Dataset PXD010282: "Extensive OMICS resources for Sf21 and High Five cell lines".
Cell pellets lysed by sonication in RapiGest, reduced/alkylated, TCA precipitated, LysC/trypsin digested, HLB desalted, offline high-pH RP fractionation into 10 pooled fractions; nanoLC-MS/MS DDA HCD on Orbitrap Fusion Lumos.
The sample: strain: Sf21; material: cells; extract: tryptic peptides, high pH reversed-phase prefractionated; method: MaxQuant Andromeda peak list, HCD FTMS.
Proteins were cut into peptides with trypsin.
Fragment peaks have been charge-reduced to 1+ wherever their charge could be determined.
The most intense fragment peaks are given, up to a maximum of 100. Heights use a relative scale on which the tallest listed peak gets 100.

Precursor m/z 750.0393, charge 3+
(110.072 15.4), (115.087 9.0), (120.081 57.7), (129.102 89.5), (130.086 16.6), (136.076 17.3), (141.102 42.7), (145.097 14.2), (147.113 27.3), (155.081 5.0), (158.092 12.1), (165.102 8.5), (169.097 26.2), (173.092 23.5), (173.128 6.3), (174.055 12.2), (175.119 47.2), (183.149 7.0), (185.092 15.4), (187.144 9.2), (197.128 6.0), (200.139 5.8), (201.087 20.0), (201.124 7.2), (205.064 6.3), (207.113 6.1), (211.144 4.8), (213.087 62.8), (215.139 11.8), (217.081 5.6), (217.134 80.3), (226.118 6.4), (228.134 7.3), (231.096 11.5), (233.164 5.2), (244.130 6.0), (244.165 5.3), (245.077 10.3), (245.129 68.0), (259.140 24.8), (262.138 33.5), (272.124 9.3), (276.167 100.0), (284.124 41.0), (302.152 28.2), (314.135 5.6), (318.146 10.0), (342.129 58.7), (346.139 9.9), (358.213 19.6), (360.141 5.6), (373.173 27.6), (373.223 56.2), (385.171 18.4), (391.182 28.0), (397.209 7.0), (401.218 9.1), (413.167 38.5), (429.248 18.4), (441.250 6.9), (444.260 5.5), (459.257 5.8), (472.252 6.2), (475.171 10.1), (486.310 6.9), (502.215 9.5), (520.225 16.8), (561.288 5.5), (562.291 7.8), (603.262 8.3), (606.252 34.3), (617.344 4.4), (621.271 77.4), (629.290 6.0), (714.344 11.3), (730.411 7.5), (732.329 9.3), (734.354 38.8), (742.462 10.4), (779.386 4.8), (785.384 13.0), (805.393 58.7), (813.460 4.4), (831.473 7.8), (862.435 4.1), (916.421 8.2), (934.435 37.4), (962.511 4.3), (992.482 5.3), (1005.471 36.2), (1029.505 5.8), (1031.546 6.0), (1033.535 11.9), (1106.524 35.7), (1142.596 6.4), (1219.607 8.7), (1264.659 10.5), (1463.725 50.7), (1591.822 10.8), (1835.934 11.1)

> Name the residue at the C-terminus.
Lysine (K).

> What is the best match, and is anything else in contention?
* APDEPFKPFLTAEAITEEDK - very strong

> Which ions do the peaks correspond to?
120.081 F immonium | 129.102 y1-H2O | 130.086 y1-NH3 | 141.102 a2 | 147.113 y1 | 169.097 b2 | 244.130 y2-H2O | 262.138 y2 | 272.124 int AEA | 284.124 b3 | 342.129 int PDE | 358.213 int PFL | 360.141 int TEE | 373.173 y3-H2O | 373.223 int PFK | 385.171 a4 | 391.182 y3 | 413.167 b4 | 459.257 int PFLT | 486.310 int KPFL | 502.215 y4-H2O | 520.225 y4 | 603.262 y5-H2O | 617.344 int PFKPF | 621.271 y5 | 714.344 int PDEPFK | 734.354 y6 | 785.384 b7 | 805.393 y7 | 916.421 y8-H2O | 934.435 y8 | 1005.471 y9 | 1029.505 b9 | 1106.524 y10 | 1142.596 b10 | 1219.607 y11 | 1463.725 y13 | 1591.822 y14 | 1835.934 y16

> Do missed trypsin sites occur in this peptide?
No.